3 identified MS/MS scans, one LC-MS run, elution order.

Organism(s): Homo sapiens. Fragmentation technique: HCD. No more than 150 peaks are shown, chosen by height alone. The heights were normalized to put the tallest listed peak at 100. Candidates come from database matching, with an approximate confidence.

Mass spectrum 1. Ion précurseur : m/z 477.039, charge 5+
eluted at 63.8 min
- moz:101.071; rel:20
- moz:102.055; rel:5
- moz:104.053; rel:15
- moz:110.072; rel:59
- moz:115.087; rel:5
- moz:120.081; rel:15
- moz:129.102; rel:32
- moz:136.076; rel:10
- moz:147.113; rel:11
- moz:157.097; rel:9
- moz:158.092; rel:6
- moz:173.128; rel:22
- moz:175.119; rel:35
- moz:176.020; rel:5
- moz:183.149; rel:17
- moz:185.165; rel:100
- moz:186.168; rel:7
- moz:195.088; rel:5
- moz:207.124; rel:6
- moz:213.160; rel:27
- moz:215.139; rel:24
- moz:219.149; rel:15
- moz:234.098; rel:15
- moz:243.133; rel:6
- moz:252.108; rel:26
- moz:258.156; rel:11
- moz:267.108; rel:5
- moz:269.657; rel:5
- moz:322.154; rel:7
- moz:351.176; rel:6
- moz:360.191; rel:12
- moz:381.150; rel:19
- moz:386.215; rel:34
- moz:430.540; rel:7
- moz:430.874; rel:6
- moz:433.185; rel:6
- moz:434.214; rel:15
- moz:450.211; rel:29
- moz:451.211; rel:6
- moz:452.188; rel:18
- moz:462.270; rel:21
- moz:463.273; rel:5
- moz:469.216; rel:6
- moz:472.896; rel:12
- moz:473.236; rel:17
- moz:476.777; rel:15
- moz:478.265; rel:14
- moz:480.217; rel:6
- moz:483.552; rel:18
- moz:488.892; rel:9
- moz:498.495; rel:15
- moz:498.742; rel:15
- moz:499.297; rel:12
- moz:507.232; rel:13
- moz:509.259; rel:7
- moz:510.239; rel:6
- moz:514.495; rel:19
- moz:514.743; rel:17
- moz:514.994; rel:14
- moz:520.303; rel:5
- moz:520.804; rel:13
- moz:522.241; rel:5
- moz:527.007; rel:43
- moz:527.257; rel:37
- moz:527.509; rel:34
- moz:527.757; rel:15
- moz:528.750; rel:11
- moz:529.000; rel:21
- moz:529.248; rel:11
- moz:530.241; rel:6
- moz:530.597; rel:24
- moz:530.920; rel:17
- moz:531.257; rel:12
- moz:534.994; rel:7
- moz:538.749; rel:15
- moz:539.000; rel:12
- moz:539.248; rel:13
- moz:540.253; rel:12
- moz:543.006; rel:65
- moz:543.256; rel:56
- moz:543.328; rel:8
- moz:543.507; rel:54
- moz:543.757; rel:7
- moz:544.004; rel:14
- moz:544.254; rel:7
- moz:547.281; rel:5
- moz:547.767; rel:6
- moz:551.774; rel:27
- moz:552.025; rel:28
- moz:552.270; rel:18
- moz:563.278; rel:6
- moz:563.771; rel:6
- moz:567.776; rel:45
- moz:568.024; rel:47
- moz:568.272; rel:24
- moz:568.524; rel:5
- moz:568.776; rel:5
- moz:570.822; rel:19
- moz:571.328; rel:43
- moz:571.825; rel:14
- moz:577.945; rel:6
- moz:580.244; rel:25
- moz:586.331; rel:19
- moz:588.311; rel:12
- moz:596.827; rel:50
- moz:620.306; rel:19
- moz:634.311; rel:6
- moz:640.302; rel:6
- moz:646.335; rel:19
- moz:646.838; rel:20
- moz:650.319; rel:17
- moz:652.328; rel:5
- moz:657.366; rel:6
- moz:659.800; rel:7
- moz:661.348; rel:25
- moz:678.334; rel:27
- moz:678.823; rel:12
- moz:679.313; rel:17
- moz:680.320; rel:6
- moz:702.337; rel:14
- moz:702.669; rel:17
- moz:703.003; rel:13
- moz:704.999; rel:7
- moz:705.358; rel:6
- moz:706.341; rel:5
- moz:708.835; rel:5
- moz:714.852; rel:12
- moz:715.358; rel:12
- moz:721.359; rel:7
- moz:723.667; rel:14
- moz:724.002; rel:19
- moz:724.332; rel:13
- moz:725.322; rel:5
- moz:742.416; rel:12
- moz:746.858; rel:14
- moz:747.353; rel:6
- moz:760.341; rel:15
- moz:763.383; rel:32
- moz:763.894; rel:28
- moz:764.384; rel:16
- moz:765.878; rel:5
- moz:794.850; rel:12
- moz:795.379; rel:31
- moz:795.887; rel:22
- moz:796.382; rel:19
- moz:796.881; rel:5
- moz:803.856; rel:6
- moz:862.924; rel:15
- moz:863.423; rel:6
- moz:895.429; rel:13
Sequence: IVGGHEAQPHSRPYMASLQM[Oxidation]R
Match confidence: very likely
Fragment ions: 185.165 = a2; 110.072 = H immonium; 175.119 = y1; 386.215 = y3-64; 763.383 = y13-64^2; 795.379 = y13^2; 450.211 = y3; 678.334 = y11^2; 213.160 = b2; 252.108 = internal GGH; 530.597 = y13^3; 795.887 = y13^2+i; 101.071 = Q immonium; 381.150 = internal GGHE; 646.335 = b7-18; 796.382 = y13^2+2i; 586.331 = y5-64; 724.002 = y19^3+i; 650.319 = y5; 104.053 = M immonium; 434.214 = internal AQPH; 723.667 = y19^3; 746.858 = y12^2; 724.332 = y19^3+2i; 499.297 = y4-64; 258.156 = y2-64; 136.076 = Y immonium; 322.154 = y2; 186.168 = a2+i; 721.359 = y6; 451.211 = y3+i; 657.366 = y6-64; 351.176 = internal VGGH; 747.353 = y12^2+i; 433.185 = y3-17; 577.945 = b16^3; 547.767 = y9-18^2; 158.092 = y1-17; 102.055 = E immonium; 796.881 = y13^2+3i

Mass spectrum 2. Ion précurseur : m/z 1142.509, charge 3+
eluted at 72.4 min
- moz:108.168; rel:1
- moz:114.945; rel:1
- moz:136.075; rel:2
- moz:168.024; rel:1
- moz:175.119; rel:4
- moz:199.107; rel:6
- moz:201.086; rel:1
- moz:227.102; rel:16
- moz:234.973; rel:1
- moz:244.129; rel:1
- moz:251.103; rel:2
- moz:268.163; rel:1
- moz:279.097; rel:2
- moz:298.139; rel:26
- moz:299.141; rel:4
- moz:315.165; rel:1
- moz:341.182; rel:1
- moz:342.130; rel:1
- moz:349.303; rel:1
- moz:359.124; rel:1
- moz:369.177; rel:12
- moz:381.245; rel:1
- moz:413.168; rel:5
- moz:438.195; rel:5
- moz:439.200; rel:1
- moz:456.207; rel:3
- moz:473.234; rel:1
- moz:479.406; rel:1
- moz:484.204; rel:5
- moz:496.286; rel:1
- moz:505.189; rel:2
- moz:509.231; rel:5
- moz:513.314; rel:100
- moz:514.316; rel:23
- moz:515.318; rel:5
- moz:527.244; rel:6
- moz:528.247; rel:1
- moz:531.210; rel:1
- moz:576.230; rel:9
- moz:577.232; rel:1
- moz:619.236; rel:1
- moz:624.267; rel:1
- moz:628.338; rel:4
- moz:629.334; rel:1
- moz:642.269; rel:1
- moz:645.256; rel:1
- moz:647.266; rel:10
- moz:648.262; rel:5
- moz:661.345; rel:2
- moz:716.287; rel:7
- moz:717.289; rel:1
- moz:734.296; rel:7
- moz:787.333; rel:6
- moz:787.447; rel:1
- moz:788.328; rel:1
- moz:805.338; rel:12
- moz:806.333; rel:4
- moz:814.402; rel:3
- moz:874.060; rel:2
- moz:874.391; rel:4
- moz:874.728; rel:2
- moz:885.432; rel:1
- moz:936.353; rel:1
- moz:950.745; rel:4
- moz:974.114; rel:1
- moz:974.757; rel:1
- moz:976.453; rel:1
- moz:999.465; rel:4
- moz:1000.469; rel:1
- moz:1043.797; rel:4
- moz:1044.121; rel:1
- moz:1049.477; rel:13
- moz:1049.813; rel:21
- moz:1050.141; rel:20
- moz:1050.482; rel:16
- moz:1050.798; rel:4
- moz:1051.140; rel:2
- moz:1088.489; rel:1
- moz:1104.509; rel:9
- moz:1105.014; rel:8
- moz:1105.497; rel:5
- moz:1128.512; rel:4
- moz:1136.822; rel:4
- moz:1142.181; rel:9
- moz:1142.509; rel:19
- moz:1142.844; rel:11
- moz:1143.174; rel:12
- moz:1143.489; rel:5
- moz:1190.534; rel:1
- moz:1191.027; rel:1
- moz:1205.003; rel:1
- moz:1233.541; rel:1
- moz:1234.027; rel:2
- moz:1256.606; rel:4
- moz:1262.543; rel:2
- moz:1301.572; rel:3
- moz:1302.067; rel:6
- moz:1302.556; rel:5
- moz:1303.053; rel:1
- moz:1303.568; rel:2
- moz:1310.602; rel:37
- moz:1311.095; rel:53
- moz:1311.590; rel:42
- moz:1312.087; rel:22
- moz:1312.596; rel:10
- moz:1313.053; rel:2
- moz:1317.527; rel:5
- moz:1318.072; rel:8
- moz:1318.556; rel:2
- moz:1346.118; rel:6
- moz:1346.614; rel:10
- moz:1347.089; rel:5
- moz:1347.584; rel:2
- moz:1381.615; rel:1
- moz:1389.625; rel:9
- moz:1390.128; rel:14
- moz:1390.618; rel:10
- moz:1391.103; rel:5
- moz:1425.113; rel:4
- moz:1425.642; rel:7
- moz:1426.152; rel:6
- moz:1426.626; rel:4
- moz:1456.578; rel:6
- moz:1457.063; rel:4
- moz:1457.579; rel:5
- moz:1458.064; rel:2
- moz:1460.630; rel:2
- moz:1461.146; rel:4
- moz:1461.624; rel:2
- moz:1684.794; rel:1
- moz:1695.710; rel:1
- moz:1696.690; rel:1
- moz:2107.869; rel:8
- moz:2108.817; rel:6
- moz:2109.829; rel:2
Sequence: YDPEAASAPGSGNPC[Carbamidomethyl]HEASAAQKENAGEDPGLAR isolated at M+1
Match confidence: very likely
Fragment ions: 513.314 = y5; 1311.095 = y26^2+i; 1311.590 = y26^2+2i; 1310.602 = y26^2; 298.139 = internal PEA; 514.316 = y5+i; 1312.087 = y26^2+3i; 1049.813 = y32^3+i; 1050.141 = y32^3+2i; 1050.482 = y32^3+3i; 227.102 = internal PE; 1390.128 = y28^2+i; 1049.477 = y32^3; 805.338 = b8; 369.177 = internal PEAA; 647.266 = b6; 1390.618 = y28^2+2i; 1346.614 = y27^2+i; 1104.509 = y21^2; 1389.625 = y28^2; 576.230 = b5; 1105.014 = y21^2+i; 734.296 = b7; 716.287 = b7-18; 787.333 = b8-18; 527.244 = internal PEAASA; 1346.118 = y27^2; 1456.578 = b29^2; 199.107 = internal PE-28; 1302.067 = y26-18^2+i; 413.168 = internal DPEA; 515.318 = y5+2i; 175.119 = y1; 1128.512 = y11; 999.465 = y10; 628.338 = y6; 1256.606 = y12; 299.141 = internal PEA+i; 456.207 = internal PEAAS; 1301.572 = y26-18^2; 814.402 = y8; 136.075 = Y immonium; 279.097 = b2; 251.103 = a2; 505.189 = b4; 1684.794 = y17; 1233.541 = y24^2; 885.432 = y9; 717.289 = b7-18+i; 528.247 = internal PEAASA+i; 342.130 = internal DPE; 1205.003 = b24-17^2; 1000.469 = y10+i; 268.163 = internal PGL; 496.286 = y5-17; 577.232 = b5+i; 201.086 = internal EA

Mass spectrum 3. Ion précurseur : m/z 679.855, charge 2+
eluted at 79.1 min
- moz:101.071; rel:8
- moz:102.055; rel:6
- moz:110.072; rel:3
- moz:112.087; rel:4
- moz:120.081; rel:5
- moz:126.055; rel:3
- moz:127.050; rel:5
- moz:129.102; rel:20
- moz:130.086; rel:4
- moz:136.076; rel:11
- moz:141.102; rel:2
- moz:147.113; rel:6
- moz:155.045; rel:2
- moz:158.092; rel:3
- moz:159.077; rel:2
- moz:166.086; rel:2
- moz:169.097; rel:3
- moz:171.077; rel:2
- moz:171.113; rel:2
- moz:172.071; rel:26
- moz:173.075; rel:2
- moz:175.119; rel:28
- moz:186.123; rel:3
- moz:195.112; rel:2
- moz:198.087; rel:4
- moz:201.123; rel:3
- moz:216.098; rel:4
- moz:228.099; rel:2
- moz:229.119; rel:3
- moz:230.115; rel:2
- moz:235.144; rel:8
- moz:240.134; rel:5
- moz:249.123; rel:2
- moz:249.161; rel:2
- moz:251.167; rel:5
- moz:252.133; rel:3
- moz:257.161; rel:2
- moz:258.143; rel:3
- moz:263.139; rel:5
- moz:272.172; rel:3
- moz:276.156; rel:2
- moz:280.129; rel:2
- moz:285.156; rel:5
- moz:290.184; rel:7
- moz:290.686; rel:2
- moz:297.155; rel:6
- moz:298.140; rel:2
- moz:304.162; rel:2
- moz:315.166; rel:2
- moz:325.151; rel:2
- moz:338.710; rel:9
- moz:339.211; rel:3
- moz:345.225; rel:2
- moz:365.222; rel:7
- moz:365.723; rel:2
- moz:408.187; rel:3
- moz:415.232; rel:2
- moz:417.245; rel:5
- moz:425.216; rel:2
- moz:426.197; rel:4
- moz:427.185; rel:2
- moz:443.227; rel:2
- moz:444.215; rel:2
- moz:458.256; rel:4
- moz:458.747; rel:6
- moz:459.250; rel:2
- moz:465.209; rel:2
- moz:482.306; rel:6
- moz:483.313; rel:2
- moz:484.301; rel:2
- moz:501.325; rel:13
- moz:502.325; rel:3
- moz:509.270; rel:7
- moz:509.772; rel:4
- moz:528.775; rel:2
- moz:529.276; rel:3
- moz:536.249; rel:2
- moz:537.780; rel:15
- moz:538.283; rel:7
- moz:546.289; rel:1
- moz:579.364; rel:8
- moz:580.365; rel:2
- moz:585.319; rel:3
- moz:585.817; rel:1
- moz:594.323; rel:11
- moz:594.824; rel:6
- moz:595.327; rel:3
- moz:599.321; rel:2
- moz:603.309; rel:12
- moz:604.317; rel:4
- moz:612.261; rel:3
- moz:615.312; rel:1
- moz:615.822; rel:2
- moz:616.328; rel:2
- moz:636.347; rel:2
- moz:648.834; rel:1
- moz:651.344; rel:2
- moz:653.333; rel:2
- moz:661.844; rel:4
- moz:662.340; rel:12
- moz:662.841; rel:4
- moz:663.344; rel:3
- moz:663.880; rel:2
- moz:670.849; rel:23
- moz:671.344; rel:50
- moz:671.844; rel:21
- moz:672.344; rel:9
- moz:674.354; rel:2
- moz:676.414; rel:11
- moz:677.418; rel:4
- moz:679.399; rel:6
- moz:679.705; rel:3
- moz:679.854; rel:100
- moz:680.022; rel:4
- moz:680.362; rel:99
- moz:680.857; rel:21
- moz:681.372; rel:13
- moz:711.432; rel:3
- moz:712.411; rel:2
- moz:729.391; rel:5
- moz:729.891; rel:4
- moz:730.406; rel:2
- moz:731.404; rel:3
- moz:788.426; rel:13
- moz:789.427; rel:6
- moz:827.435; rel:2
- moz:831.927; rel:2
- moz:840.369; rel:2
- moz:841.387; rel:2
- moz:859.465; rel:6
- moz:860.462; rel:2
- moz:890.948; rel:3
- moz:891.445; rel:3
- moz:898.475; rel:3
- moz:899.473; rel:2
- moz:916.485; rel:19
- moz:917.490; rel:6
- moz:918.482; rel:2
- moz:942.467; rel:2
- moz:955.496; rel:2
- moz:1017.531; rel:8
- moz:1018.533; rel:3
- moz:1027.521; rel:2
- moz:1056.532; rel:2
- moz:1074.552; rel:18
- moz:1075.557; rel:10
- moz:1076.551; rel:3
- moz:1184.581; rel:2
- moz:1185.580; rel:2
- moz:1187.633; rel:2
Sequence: GNLGTGAGKGELER
Match confidence: near certain
Fragment ions: 679.854 = precursor^2; 680.362 = precursor^2+i; 671.344 = precursor-17^2; 175.119 = y1; 172.071 = b2; 670.849 = precursor-18^2; 671.844 = precursor-17^2+i; 916.485 = y9; 1074.552 = y11; 537.780 = y11^2; 788.426 = y7; 603.309 = y5; 594.323 = y12^2; 1075.557 = y11+i; 672.344 = precursor-17^2+2i; 1017.531 = y10; 538.283 = y11^2+i; 509.270 = y10^2; 594.824 = y12^2+i; 917.490 = y9+i; 297.155 = internal KGE-18; 789.427 = y7+i; 859.465 = y8; 102.055 = E immonium; 458.747 = y9^2; 285.156 = b3; 417.245 = y3; 604.317 = y5+i; 216.098 = internal GTG; 198.087 = internal GTG-18; 426.197 = b5-17; 509.772 = y10^2+i; 112.087 = R-17 immonium; 1018.533 = y10+i; 186.123 = internal GK; 1076.551 = y11+2i; 731.404 = y6; 585.319 = y12-18^2; 898.475 = y9-18; 158.092 = y1-17; 595.327 = y12^2+2i; 651.344 = y13^2; 257.161 = a3; 304.162 = y2; 325.151 = b4-17; 155.045 = b2-17; 159.077 = internal GT; 860.462 = y8+i; 459.250 = y9^2+i; 315.166 = internal KGE; 230.115 = internal TGA; 528.775 = y11-18^2; 415.232 = a5; 171.113 = internal LG; 1184.581 = b13; 173.075 = b2+i; 443.227 = b5; 942.467 = b11; 425.216 = b5-18; 1187.633 = y12; 1185.580 = b13+i; 899.473 = y9-18+i; 585.817 = y12-18^2+i; 546.289 = y4